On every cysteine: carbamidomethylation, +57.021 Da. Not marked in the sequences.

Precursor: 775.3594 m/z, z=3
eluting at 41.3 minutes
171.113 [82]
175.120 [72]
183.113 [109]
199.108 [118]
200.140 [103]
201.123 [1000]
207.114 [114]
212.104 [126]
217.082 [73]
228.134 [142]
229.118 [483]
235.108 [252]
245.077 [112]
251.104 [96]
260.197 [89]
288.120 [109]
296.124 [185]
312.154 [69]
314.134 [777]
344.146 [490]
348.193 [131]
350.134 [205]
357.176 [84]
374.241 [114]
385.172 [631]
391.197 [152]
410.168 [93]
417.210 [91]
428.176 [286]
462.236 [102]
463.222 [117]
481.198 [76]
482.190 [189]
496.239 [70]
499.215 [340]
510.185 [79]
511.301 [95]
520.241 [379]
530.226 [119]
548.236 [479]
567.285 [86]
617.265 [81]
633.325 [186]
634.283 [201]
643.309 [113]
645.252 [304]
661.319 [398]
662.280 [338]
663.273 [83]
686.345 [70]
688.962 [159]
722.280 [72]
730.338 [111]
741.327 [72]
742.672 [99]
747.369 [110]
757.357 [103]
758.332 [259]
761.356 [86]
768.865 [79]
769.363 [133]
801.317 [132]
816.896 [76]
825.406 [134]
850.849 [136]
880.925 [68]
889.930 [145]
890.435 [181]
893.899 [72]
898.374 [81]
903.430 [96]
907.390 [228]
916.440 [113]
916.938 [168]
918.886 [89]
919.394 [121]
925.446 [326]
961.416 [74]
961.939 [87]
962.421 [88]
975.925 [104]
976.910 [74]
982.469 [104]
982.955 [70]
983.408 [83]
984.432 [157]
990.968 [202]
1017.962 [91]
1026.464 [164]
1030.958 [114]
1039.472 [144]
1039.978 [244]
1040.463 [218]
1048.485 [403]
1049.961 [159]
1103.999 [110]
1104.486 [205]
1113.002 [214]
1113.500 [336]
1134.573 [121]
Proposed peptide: VEDMAELTCLNEASVLHNLK with a potassium ion in place of a proton (+37.956 Da); the site is not settled
Confidence in the match: strong, 90%
Observed mass: 2323.056 Da
Identified fragments:
* 201.123 = a2
* 229.118 = b2
* 260.197 = y2
* 344.146 = b3
* 374.241 = y3
* 511.301 = y4
* 768.865 = y13²⁺
* 769.363 = prec-H2O³⁺
* 816.896 = y14-NH3²⁺
* 825.406 = y14²⁺
* 880.925 = y15-H2O²⁺
* 889.930 = y15²⁺
* 890.435 = y15²⁺ 13C
* 916.440 = y16-H2O²⁺
* 916.938 = y16-NH3²⁺
* 925.446 = y16²⁺
* 975.925 = b17²⁺
* 990.968 = y17²⁺
* 1039.472 = y18-H2O²⁺
* 1039.978 = y18-NH3²⁺
* 1048.485 = y18²⁺
* 1103.999 = y19-H2O²⁺
* 1104.486 = y19-NH3²⁺
* 1113.002 = y19²⁺
* 1113.500 = y19²⁺ 13C

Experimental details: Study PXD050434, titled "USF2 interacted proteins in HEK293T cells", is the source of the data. The sample was taken from Homo sapiens. Sample details: strain: HEK293T; material: cells; genotype: overexpression of GFP-USF2; treatment: GFP-Trap pull-down (bait GFP-USF2); extract: GFP-Trap eluate. The proteins underwent trypsin digestion. MS/MS on Orbitrap Exploris 240, fragmentation by HCD.